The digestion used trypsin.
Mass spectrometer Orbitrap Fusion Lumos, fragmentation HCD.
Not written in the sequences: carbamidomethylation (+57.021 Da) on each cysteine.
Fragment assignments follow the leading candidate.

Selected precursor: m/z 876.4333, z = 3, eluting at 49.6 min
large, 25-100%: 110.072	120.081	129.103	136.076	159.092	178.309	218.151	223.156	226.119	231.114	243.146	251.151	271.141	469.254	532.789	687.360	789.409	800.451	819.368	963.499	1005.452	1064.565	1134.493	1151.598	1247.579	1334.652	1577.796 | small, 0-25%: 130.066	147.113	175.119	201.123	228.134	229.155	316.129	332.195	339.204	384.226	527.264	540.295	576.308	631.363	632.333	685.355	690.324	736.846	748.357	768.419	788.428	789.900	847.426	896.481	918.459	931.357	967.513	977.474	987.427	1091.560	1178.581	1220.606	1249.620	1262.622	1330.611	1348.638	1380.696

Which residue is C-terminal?
Lysine (K).

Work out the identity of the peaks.
147.11	y1
218.15	y2
631.36	y5
768.42	y6
896.48	y8
967.51	y9
1064.57	y10
532.79	y10^2
1151.60	y11
576.31	y11^2
1380.70	y13
251.15	b2
527.26	b4
690.32	b5
819.37	b6
1005.45	b7
1134.49	b8
1247.58	b9
1348.64	b10
129.10	y1-H2O
201.12	y2-NH3
1262.62	y12-NH3
987.43	b7-H2O
1330.61	b10-H2O
223.16	a2
226.12	int. PAG
316.13	int. EW
110.07	immonium H
120.08	immonium F
136.08	immonium Y
159.09	immonium W

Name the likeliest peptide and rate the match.
HLFEYEWELTQSPAGAHQWVAK (prob. 99%)

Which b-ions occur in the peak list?
b2, b4, b5, b6, b7, b8, b9 and b10.